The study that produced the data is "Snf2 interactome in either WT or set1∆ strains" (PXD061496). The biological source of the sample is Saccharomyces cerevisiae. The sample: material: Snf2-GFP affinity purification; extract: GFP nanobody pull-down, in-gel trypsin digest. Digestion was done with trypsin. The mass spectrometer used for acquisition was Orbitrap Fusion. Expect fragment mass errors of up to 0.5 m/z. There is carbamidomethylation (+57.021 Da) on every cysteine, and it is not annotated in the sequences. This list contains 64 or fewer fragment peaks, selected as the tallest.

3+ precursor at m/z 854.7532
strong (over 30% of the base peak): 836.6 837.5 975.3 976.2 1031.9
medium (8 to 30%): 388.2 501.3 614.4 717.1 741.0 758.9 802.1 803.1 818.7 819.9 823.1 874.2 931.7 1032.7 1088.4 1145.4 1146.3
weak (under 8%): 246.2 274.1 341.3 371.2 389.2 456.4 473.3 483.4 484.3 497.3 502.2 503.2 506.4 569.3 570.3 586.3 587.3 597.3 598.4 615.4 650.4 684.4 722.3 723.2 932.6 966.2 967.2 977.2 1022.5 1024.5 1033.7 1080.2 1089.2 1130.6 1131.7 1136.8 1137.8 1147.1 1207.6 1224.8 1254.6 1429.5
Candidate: unknown
Measured neutral mass: 2561.238 Da